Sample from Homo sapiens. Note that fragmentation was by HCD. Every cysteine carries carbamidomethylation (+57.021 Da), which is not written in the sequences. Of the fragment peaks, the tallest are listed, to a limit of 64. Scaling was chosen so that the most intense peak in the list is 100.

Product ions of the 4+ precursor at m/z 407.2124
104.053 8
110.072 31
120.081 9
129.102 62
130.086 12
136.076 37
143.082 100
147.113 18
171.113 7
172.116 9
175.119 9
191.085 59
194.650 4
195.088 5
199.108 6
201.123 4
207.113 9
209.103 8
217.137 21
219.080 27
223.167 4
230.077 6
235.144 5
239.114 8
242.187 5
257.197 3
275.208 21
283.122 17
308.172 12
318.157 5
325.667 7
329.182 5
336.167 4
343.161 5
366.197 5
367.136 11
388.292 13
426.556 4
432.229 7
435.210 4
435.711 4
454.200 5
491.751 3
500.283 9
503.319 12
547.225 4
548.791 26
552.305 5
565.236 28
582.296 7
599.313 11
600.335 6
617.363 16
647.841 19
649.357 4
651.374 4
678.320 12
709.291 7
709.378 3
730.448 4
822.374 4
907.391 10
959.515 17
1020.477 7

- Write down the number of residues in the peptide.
  15 amino acid residues.

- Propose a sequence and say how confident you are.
  SMIPTHGGDINDIKK (confident)

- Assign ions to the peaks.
  Imm-M (104.053), Imm-H (110.072), y1-H2O (129.102), y1-NH3 (130.086), y1 (147.113), a2 (191.085), y3 2+ (194.650), b2 (219.080), int. GGD (230.077), y2-H2O (257.197), y2 (275.208), int. PTH-H2O (318.157), int. PTH (336.167), int. DIN (343.161), y10 3+ (366.197), int. HGGD (367.136), y3 (388.292), y12 3+ (432.229), y4 (503.319), y10 2+ (548.791), int. PTHGGD (565.236), y11 2+ (599.313), y5-NH3 (600.335), y5 (617.363), y12 2+ (647.841), y6 (730.448), y9 (959.515)

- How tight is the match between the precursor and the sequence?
  Computed m/z 407.2133, giving -2.3 ppm error.